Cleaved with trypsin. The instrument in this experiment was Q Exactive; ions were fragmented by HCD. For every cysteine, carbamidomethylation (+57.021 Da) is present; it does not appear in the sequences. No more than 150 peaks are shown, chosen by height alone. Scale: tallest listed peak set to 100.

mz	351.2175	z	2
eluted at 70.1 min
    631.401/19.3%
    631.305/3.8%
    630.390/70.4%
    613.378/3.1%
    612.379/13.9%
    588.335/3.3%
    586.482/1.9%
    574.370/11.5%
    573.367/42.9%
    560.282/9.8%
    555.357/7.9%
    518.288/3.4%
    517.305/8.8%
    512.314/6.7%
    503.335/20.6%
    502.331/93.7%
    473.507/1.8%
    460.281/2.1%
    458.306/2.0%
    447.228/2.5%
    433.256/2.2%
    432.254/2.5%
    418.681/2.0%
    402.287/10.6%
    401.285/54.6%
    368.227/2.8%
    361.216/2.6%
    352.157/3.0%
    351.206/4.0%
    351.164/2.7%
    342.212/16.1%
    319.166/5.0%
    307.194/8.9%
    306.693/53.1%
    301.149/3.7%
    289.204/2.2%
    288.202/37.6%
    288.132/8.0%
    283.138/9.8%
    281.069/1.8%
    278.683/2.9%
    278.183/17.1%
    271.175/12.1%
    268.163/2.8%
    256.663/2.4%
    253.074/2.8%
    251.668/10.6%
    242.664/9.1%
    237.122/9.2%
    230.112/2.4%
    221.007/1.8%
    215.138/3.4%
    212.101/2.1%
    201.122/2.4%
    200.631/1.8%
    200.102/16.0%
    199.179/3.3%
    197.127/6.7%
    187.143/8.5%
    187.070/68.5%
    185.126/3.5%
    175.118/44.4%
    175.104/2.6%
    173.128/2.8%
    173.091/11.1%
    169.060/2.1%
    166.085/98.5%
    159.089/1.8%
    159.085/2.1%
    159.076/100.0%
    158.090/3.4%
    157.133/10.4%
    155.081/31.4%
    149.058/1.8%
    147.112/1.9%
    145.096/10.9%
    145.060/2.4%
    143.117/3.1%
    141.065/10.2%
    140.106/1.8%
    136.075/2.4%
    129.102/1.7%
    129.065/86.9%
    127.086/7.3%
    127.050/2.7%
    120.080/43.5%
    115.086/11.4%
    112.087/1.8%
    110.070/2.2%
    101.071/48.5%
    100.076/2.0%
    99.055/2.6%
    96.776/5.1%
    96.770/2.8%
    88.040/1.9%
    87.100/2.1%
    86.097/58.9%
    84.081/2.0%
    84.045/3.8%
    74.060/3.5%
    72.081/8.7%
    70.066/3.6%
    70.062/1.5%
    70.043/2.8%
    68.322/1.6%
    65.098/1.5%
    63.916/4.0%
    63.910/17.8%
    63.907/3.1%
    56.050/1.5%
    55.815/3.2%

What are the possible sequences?
AGATILR (99%)

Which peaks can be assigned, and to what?
74.060	imm. T
86.097	imm. L/I
87.100	imm. L/I 13C
101.071	a2
112.087	imm. R-17
129.065	b2
145.096	int AT-28
155.081	int AT-18
158.090	y1-17
173.091	int AT
175.118	y1
187.143	int TI-28
197.127	int TI-18
200.102	b3
212.101	int GAT-18
215.138	int TI
230.112	int GAT
242.664	y4-18^2
251.668	y4^2
271.175	y2-17
278.183	y5-18^2
278.683	y5-18^2 13C
283.138	b4-18
288.202	y2
289.204	y2 13C
301.149	b4
306.693	y6-18^2
307.194	y6-18^2 13C
342.212	precursor-18^2
401.285	y3
402.287	y3 13C
502.331	y4
503.335	y4 13C
555.357	y5-18
573.367	y5
574.370	y5 13C
612.379	y6-18
613.378	y6-18 13C
630.390	y6